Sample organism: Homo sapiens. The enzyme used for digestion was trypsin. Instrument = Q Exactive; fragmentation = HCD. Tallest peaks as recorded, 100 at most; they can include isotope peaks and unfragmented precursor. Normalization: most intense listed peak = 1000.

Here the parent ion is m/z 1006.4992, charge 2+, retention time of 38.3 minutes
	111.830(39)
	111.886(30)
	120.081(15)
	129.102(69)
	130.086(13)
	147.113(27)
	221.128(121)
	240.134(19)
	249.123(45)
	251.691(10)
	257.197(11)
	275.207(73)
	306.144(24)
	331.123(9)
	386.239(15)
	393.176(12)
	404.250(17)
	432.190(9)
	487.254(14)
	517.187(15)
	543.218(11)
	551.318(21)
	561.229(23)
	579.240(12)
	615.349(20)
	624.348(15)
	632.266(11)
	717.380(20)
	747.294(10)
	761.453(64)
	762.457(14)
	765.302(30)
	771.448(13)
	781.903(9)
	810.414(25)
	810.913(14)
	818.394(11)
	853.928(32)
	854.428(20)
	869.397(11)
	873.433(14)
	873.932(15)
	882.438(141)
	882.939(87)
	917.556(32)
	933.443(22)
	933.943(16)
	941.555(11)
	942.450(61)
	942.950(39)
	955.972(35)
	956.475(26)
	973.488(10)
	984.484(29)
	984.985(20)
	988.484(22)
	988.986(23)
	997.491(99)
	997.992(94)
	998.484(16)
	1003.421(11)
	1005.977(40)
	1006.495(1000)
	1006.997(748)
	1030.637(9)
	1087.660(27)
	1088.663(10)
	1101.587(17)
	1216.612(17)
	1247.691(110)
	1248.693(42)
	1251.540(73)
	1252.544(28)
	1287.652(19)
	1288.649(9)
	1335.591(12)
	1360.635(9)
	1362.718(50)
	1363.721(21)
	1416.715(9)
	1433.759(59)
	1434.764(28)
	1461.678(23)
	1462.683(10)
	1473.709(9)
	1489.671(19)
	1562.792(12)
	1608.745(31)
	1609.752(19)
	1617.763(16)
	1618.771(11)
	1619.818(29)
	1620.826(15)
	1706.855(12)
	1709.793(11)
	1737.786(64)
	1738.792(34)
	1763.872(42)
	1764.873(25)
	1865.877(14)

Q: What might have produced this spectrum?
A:
  TFGSGEADC[Carbamidomethyl]GLRPLFEKK [high, 99%]

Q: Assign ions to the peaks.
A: 120.081 F immonium, 129.102 y1-H2O, 130.086 y1-NH3, 147.113 y1, 221.128 a2, 249.123 b2, 257.197 y2-H2O, 275.207 y2, 306.144 b3, 331.123 int GSGE, 386.239 y3-H2O, 393.176 b4, 404.250 y3, 432.190 b5-H2O, 487.254 int PLFE, 551.318 y4, 561.229 b6-H2O, 579.240 b6, 615.349 y10-H2O^2, 624.348 y10^2, 632.266 b7-H2O, 717.380 y12^2, 747.294 b8-H2O, 761.453 y6, 762.457 y6 isotope, 765.302 b8, 781.903 y13^2, 810.414 y14^2, 810.913 y14^2 isotope, 853.928 y15^2, 854.428 y15^2 isotope, 869.397 b16^2, 873.433 y16-H2O^2, 873.932 y16-H2O^2 isotope, 882.438 y16^2, 882.939 y16^2 isotope, 917.556 y7, 933.443 b17^2, 933.943 b17^2 isotope, 955.972 y17^2, 956.475 y17^2 isotope, 997.491 parent-H2O^2, 997.992 parent-H2O^2 isotope, 1006.495 parent^2, 1006.997 parent^2 isotope, 1030.637 y8, 1087.660 y9, 1088.663 y9 isotope, 1247.691 y10, 1248.693 y10 isotope, 1251.540 b12, 1252.544 b12 isotope, 1362.718 y11, 1363.721 y11 isotope, 1433.759 y12, 1434.764 y12 isotope, 1461.678 b14, 1462.683 b14 isotope, 1562.792 y13, 1608.745 b15, 1609.752 b15 isotope, 1619.818 y14, 1620.826 y14 isotope, 1706.855 y15, 1709.793 a16, 1737.786 b16, 1738.792 b16 isotope, 1763.872 y16, 1764.873 y16 isotope, 1865.877 b17

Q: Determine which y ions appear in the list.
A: y1, y2, y3, y4, y6, y7, y8, y9, y10, y11, y12, y13, y14, y15, y16 and y17.

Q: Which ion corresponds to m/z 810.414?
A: Peak at m/z 810.414, assigned y14^2: the last 14 residues (GEADCGLRPLFEKK), charge 2+.

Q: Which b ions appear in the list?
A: b2, b3, b4, b6, b8, b12, b14, b15, b16 and b17.

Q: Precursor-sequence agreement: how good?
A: Calculated m/z 1006.4989 implies an error of +0.3 ppm.